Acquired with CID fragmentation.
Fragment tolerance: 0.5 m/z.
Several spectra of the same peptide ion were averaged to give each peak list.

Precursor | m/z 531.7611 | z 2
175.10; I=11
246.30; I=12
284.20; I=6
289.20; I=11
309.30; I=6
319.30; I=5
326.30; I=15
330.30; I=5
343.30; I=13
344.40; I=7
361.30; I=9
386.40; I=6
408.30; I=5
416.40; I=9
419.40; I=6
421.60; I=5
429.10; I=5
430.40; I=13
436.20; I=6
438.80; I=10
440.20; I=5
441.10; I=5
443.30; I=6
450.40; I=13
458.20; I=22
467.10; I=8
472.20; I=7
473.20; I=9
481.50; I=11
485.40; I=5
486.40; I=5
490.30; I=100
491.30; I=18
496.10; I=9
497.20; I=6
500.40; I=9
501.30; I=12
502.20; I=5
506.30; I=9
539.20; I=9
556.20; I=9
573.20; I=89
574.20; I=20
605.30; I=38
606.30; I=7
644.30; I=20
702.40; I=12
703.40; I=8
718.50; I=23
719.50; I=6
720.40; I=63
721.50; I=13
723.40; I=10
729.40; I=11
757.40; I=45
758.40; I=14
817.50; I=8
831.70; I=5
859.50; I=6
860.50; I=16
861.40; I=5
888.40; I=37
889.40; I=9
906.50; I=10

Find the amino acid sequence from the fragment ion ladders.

The precursor appears at m/z 531.7611 with charge 2+; its neutral mass is 1061.508 Da.

With water plus a proton (19.018) as the starting point, the y ladder from the C-terminus reads:
y1 175.10: +156.08 = R
y3 419.40: +244.30 = a gap (could be D + E, or F + P, or L/I + M, or M(+15.99) + P, in either order)
y4 490.30: +70.90 = A
y5 605.30: +115.00 = D
y6 720.40: +115.10 = D
From: last y ion; to: whole peptide (MH+); difference: 342.11 = a gap (could be R + W, in either order)

b ions read from the N-terminal end; the starting point is a proton (1.007):
b2 343.30: +342.29 = a gap (could be R + W, in either order)
b3 458.20: +114.90 = D
b4 573.20: +115.00 = D
b5 644.30: +71.10 = A
b6 757.40: +113.10 = L/I
b7 888.40: +131.00 = M
How far from the last b ion to MH+ minus water? 156.10 = R

These singly charged ions give only part of the sequence: [gap 342.29]DDALMR. Read L as L or I.

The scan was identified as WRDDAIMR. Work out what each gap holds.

342.29 Da is WR, whose residues add up to 342.180.
The peptide's calculated mass is 1061.508 Da.

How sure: firm
Fragment annotation: 175.10 -> y1 | 289.20 -> y2-NH3 | 343.30 -> b2 | 419.40 -> y3 | 438.80 -> y7(2+) | 440.20 -> b3-H2O | 441.10 -> b3-NH3 | 458.20 -> b3 | 490.30 -> y4 | 491.30 -> y4 M+1 | 556.20 -> b4-NH3 | 573.20 -> b4 | 574.20 -> b4 M+1 | 605.30 -> y5 | 606.30 -> y5 M+1 | 644.30 -> b5 | 720.40 -> y6 | 721.50 -> y6 M+1 | 729.40 -> a6 | 757.40 -> b6 | 758.40 -> b6 M+1 | 859.50 -> y7-NH3 | 888.40 -> b7 | 889.40 -> b7 M+1